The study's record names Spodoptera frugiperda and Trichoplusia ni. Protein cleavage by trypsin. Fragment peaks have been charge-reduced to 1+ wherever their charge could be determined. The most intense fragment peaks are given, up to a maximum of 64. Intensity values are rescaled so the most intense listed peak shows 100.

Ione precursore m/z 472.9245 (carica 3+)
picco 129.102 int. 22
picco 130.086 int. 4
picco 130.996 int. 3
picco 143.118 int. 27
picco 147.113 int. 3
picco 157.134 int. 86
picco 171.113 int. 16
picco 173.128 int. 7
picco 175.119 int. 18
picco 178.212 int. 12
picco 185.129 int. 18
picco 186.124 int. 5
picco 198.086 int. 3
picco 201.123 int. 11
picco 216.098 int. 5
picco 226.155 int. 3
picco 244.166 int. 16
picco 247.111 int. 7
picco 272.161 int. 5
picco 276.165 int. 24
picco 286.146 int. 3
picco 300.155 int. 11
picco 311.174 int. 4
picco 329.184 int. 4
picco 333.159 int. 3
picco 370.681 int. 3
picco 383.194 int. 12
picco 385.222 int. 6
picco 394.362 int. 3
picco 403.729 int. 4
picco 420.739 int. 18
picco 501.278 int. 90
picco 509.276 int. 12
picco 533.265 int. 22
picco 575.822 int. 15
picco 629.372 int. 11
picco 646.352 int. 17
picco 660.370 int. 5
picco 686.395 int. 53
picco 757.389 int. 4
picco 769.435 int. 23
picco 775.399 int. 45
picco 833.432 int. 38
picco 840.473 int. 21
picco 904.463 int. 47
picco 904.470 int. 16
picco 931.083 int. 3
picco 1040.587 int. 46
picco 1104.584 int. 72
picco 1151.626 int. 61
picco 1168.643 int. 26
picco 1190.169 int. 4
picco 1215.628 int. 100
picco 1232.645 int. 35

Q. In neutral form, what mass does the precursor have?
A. The expression (m/z − 1.00728) × 3 evaluates to 1415.752 Da.

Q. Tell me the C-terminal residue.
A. Residue: arginine (R).

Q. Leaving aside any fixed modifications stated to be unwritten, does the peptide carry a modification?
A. Yes, it carries oxidation on M7.

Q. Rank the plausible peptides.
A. ALQSLAM(ox)GKPTQR [confident]

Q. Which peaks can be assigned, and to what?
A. a2 157.13, SL-CO internal 173.13, y1 175.12, b2 185.13, GK internal 186.12, QS-H2O internal 198.09, SL internal 201.12, QS internal 216.10, KP internal 226.16, SLA internal 272.16, LQS-H2O internal 311.17, LQS internal 329.18, M(ox)GK internal 333.16, b4-NH3 383.19, y4 501.28, y9^2 509.28, y5 629.37, y6 686.40, y7-CH4SO 769.44, y7 833.43, y8-CH4SO 840.47, y8 904.47, y10-CH4SO 1040.59, y10 1104.58, y11-CH4SO 1168.64, y11-NH3 1215.63, y11 1232.65

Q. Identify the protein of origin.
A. Cullin-3 isoform X1 (LOC118273232, A0A9R0DAA4, Spodoptera frugiperda), residues 623 to 635; number of other genes with the same peptide: 1.

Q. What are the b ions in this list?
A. b2.

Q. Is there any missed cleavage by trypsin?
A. No site was missed.

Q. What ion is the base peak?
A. m/z 1215.628 corresponds to y11-NH3, i.e. the last 11 residues (QSLAMGKPTQR), charge 1+ after loss of ammonia.